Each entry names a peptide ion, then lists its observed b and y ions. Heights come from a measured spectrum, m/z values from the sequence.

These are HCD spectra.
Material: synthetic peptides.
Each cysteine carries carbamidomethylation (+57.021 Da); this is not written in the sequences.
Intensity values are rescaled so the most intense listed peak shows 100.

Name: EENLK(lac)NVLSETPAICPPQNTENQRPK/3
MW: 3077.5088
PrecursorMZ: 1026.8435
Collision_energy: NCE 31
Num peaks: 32
147.113 13 y1
244.166 17 y2
259.092 13 b2
373.135 21 b3
386.209 6 y6++
400.267 3 y3
486.219 13 b4
557.784 2 y9++
606.310 12 y10++
654.836 100 y11++
686.336 13 b5
800.378 6 b6
826.912 1 y14++
872.458 2 y7
899.447 10 b7
925.963 5 y16++
982.985 4 b17++
990.484 2 y17++
1012.531 8 b8
1034.000 9 y18++
1104.036 3 b19++
1114.560 1 y9
1211.613 2 y10
1219.081 9 b21++
1276.103 1 b22++
1297.156 1 y22++
1308.666 43 y11
1329.653 7 b11
1340.132 3 b23++
1418.182 11 b24++
1466.709 4 b25++
1581.780 1 y13

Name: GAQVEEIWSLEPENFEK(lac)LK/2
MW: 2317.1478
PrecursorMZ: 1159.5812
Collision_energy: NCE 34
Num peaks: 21
129.066 14 b2
147.113 14 y1
257.124 46 b3
260.197 8 y2
356.193 17 b4
460.313 20 y3
485.235 12 b5
589.356 18 y4
614.278 24 b6
727.362 11 b7
736.424 12 y5
850.467 12 y6
913.441 9 b8
979.509 5 y7
1000.473 6 b9
1076.562 100 y8
1205.605 28 y9
1318.689 19 y10
1405.721 44 y11
1591.800 35 y12
1704.884 9 y13

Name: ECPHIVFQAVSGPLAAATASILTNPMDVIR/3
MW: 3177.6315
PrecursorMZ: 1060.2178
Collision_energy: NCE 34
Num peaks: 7
175.119 100 y1
387.271 37 y3
730.392 76 y6
844.435 37 y7
945.482 61 y8
1058.566 99 y9
1082.509 53 b9